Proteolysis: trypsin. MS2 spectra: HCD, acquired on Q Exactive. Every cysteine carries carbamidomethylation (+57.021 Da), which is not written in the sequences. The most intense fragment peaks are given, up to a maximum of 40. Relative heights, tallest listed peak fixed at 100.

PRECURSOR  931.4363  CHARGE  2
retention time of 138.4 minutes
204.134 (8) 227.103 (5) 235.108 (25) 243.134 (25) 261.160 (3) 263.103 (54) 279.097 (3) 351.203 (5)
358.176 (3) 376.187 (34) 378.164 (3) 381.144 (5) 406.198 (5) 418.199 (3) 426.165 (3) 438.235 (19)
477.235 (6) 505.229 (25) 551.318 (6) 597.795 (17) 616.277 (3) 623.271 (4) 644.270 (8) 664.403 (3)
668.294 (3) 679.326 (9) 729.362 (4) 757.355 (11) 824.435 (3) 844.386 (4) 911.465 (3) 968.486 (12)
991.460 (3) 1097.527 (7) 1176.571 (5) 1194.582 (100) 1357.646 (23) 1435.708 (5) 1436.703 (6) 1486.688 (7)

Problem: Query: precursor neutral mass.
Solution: Take the m/z, subtract 1.00728, multiply what remains by 2, and you get 1860.858 Da.

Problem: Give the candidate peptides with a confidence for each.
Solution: DFLEYPEGSCLISFGK
Confidence: high, 99%

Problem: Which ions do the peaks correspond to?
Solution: 204.134: y2; 351.203: y3; 438.235: y4; 551.318: y5; 664.403: y6; 824.435: y7; 911.465: y8; 968.486: y9; 1097.527: y10; 1194.582: y11; 597.795: y11++; 1357.646: y12; 679.326: y12++; 1486.688: y13; 263.103: b2; 376.187: b3; 505.229: b4; 668.294: b5; 1176.571: y11-H2O; 358.176: b3-H2O; 235.108: a2; 477.235: a4; 227.103: PE internal; 243.134: LE internal; 261.160: FL internal; 406.198: LEY internal; 644.270: PEGSCL internal

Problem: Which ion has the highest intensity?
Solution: It is y11 at m/z 1194.582: the last 11 residues (PEGSCLISFGK), charge 1+.

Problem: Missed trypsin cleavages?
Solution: Zero.

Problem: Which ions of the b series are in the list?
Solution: b2, b3, b4 and b5.

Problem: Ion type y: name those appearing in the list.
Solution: y2, y3, y4, y5, y6, y7, y8, y9, y10, y11, y12 and y13.